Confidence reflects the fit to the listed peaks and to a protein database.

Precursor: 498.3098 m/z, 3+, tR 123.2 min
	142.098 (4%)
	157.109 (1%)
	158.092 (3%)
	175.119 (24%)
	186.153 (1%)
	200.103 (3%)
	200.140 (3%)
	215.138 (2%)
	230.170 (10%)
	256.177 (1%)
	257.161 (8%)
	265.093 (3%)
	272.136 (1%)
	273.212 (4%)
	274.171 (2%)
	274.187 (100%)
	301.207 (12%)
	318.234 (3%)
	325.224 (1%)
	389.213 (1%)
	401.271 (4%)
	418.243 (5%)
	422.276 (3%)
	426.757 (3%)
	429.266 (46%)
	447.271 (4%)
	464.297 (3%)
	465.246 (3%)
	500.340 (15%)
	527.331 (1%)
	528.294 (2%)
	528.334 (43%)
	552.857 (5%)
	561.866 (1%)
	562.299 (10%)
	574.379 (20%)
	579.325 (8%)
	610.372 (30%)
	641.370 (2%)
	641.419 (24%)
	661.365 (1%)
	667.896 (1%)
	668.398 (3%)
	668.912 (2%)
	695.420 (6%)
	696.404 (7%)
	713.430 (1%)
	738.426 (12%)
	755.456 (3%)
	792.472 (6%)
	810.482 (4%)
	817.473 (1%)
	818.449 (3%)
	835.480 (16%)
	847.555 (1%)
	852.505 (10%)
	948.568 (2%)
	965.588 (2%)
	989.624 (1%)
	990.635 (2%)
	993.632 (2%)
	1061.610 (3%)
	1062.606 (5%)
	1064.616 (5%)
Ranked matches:
1. (+229.16)-AQVLPPLRDVR (high, 99%)
Mods: a TMT 6/10/11-plex tag on the N-terminus; Elemental formula: C64[13C]4H118N19[15N]O17; Theoretical neutral mass: 1491.9088 Da; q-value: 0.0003; Protein: Chaperone Ric-8A (RIC8A, Q9NPQ8); Taxon: Homo sapiens
Fragment assignments:
	142.098 (4%) <?>
	157.109 (1%) <y1-H2O>
	158.092 (3%) <y1-NH3>
	175.119 (24%) <y1>
	186.153 (1%) <?>
	200.103 (3%) <?>
	200.140 (3%) <?>
	215.138 (2%) <?>
	230.170 (10%) <intact tag>
	256.177 (1%) <y2-H2O>
	257.161 (8%) <y2-NH3>
	265.093 (3%) <?>
	272.136 (1%) <internal RD>
	273.212 (4%) <a1>
	274.171 (2%) <?>
	274.187 (100%) <y2>
	301.207 (12%) <b1>
	318.234 (3%) <?>
	325.224 (1%) <?>
	389.213 (1%) <y3>
	401.271 (4%) <a2>
	418.243 (5%) <y7-NH3²⁺>
	422.276 (3%) <?>
	426.757 (3%) <y7²⁺>
	429.266 (46%) <b2>
	447.271 (4%) <?>
	464.297 (3%) <internal PPLR>
	465.246 (3%) <?>
	500.340 (15%) <a3>
	527.331 (1%) <?>
	528.294 (2%) <y4-NH3>
	528.334 (43%) <b3>
	552.857 (5%) <b8²⁺>
	561.866 (1%) <?>
	562.299 (10%) <?>
	574.379 (20%) <?>
	579.325 (8%) <internal PPLRD>
	610.372 (30%) <b9²⁺>
	641.370 (2%) <y5-NH3>
	641.419 (24%) <b4>
	661.365 (1%) <?>
	667.896 (1%) <?>
	668.398 (3%) <?>
	668.912 (2%) <?>
	695.420 (6%) <?>
	696.404 (7%) <?>
	713.430 (1%) <?>
	738.426 (12%) <y6-NH3>
	755.456 (3%) <y6>
	792.472 (6%) <?>
	810.482 (4%) <?>
	817.473 (1%) <?>
	818.449 (3%) <?>
	835.480 (16%) <y7-NH3>
	847.555 (1%) <?>
	852.505 (10%) <y7>
	948.568 (2%) <y8-NH3>
	965.588 (2%) <y8>
	989.624 (1%) <?>
	990.635 (2%) <?>
	993.632 (2%) <?>
	1061.610 (3%) <?>
	1062.606 (5%) <?>
	1064.616 (5%) <?>

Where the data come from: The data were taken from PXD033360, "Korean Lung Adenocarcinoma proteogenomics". Sample from Homo sapiens. Digestion protease: trypsin. Spectra from Q Exactive, fragmentation method HCD.